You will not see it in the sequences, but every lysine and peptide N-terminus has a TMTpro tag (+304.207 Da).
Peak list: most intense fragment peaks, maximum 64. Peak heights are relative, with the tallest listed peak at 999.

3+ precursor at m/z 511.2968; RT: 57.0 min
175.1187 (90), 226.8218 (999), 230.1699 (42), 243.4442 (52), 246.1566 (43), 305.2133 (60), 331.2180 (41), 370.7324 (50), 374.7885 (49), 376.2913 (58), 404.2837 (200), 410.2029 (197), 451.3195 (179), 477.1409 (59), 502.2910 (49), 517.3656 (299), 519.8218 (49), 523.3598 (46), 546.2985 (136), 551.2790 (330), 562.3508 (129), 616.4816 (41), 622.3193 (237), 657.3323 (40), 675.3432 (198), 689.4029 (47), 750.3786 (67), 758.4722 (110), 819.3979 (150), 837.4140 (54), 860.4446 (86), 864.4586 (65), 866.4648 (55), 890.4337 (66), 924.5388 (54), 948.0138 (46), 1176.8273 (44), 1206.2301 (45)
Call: VLPSGVESNVAR - 99%
Chemical formula: C60[13C]7H115N17[15N]2O21 | Precursor mass error: -0.3 ppm | Intensity explained: 27% | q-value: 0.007 | Precursor neutral mass: 1530.869 Da | Order taken from the database: P3-G5, S8-V10
Fragment annotation:
175.1187 90 y1
226.8218 999 ?
230.1699 42 ?
243.4442 52 ?
246.1566 43 y2
305.2133 60 cleaved tag
331.2180 41 ?
370.7324 50 ?
374.7885 49 ?
376.2913 58 a1
404.2837 200 b1
410.2029 197 ?
451.3195 179 ?
477.1409 59 ?
502.2910 49 ?
517.3656 299 b2
519.8218 49 ?
523.3598 46 ?
546.2985 136 y5
551.2790 330 ?
562.3508 129 ?
616.4816 41 ?
622.3193 237 ?
657.3323 40 y6-H2O
675.3432 198 y6
689.4029 47 ?
750.3786 67 ?
758.4722 110 b5
819.3979 150 ?
837.4140 54 ?
860.4446 86 ?
864.4586 65 ?
866.4648 55 ?
890.4337 66 ?
924.5388 54 ?
948.0138 46 ?
1176.8273 44 ?
1206.2301 45 ?

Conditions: The digestion used trypsin. The spectra were recorded on Orbitrap Fusion Lumos.